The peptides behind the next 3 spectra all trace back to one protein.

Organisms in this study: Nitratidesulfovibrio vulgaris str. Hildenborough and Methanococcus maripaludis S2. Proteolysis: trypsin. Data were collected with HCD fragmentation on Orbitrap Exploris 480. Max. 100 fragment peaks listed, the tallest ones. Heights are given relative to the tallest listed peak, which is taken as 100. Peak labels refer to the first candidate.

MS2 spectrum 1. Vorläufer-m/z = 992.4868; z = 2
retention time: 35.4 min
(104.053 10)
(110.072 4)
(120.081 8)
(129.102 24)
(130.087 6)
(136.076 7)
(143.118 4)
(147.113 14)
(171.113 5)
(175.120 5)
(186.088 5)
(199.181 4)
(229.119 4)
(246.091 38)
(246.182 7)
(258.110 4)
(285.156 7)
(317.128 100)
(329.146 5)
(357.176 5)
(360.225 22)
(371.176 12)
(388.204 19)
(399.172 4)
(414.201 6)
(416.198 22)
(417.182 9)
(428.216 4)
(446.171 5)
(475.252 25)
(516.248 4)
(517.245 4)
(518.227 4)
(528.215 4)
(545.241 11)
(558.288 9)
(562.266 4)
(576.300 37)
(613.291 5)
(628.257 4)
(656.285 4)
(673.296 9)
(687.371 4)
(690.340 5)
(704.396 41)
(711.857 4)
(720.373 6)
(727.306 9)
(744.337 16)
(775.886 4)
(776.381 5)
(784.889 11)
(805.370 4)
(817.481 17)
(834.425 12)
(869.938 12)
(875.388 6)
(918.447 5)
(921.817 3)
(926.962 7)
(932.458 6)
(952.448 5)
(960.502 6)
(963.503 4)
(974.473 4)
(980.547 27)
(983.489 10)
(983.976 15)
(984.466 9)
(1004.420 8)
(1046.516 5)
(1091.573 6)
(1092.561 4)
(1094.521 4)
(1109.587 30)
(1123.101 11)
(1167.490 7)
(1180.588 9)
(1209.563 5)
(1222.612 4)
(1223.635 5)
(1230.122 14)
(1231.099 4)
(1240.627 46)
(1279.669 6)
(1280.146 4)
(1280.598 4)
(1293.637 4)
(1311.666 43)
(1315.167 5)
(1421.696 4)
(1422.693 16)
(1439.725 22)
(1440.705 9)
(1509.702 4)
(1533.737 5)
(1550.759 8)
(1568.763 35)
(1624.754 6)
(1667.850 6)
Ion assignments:
147.113	y1
246.182	y2
360.225	y3
475.252	y4
576.300	y5
704.396	y6
817.481	y7
980.547	y8
1109.587	y9
1240.627	y10
1311.666	y11
1439.725	y12
720.373	y12 2+
1568.763	y13
784.889	y13 2+
1667.850	y14
834.425	y14 2+
869.938	y15 2+
926.962	y16 2+
246.091	b2
317.128	b3
416.198	b4
545.241	b5
673.296	b6
744.337	b7
1004.420	b9
1167.490	b10
1509.702	b13
1624.754	b14
129.102	y1-H2O
130.087	y1-NH3
558.288	y5-H2O
687.371	y6-NH3
1091.573	y9-H2O
1092.561	y9-NH3
1222.612	y10-H2O
1422.693	y12-NH3
711.857	y12-NH3 2+
1550.759	y13-H2O
775.886	y13-H2O 2+
776.381	y13-NH3 2+
918.447	y16-NH3 2+
399.172	b4-NH3
528.215	b5-NH3
727.306	b7-NH3
388.204	a4
517.245	a5
983.976	precursor-NH3 2+
143.118	AV-CO internal
171.113	AV internal
186.088	NA internal
229.119	VE internal
258.110	EQ internal
285.156	NAV internal
329.146	EQA internal
357.176	VEQ internal
414.201	NAVE internal
428.216	AVEQ internal
104.053	imm M
136.076	imm Y
Ranked matches:
1. MNAVEQAMEYIKTN(+0.98)NVK | firm

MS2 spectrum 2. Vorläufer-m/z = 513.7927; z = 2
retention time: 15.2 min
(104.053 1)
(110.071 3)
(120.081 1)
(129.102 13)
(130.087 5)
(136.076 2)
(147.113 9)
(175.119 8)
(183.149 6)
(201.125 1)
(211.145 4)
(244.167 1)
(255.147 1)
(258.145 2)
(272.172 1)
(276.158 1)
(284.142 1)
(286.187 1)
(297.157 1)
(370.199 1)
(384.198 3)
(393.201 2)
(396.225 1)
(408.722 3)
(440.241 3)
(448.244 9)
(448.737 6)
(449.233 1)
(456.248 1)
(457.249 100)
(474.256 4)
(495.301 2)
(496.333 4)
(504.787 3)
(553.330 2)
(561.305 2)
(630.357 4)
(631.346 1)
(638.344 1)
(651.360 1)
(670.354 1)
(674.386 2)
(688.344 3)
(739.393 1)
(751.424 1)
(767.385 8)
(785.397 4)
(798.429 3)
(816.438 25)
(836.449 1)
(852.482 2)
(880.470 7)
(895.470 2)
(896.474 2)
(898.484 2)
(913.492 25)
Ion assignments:
147.113	y1
276.158	y2
474.256	y4
630.357	y5
816.438	y6
408.722	y6 2+
913.492	y7
457.249	y7 2+
211.145	b2
553.330	b4
751.424	b6
880.470	b7
129.102	y1-H2O
130.087	y1-NH3
258.145	y2-H2O
456.248	y4-H2O
798.429	y6-H2O
448.244	y7-H2O 2+
448.737	y7-NH3 2+
183.149	a2
504.787	precursor-H2O 2+
284.142	PW internal
440.241	PWR internal
638.344	PWRPT internal
767.385	PWRPTE internal
Ranked matches:
1. LPWRPTEK | firm

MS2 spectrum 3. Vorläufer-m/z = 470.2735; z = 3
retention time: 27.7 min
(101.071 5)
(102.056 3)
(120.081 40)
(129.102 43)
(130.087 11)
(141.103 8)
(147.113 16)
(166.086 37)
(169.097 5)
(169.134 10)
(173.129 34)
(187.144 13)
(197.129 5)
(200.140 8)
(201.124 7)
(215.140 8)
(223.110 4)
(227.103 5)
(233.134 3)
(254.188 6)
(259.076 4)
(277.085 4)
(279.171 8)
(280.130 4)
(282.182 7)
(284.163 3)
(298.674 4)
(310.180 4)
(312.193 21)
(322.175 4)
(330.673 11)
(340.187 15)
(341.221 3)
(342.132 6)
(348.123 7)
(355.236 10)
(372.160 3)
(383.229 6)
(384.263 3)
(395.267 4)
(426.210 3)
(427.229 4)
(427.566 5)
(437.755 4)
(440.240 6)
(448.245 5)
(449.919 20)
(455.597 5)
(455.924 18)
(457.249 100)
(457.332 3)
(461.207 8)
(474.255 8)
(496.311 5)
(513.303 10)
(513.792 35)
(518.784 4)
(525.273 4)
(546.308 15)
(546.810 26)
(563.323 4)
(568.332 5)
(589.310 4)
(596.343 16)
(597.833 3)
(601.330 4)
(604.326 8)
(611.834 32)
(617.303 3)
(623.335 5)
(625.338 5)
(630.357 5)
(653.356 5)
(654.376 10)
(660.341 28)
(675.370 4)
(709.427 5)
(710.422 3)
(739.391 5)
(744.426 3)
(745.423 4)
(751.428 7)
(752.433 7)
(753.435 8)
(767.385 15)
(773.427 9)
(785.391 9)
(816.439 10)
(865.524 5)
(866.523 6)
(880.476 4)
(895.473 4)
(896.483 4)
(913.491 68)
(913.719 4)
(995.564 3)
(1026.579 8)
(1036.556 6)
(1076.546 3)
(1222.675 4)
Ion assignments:
147.113	y1
474.255	y4
630.357	y5
816.439	y6
913.491	y7
457.249	y7 2+
1026.579	y8
513.792	y8 2+
563.323	y9 2+
597.833	y10 2+
654.376	y11 2+
215.140	b2
284.163	b3
383.229	b4
496.311	b5
129.102	y1-H2O
130.087	y1-NH3
895.473	y7-H2O
448.245	y7-H2O 2+
197.129	b2-H2O
623.335	b11-NH3 2+
187.144	a2
355.236	a4
282.182	LS(-18.01)V internal
395.267	LS(-18.01)VL internal
440.240	PWR internal
767.385	PWRPTE internal
102.056	imm E
896.483	y7-H2O 13C
Ranked matches:
1. TLS(-18.01)VLPWRPTEK | good

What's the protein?
Glutamine synthetase (glnA, O59648, Methanococcus maripaludis).

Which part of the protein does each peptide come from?
MNAVEQAMEYIKTNNVK (1-17), TLSVLPWRPTEK (81-92), LPWRPTEK (85-92).

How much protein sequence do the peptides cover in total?
In residues: 29 of 446, or 7%.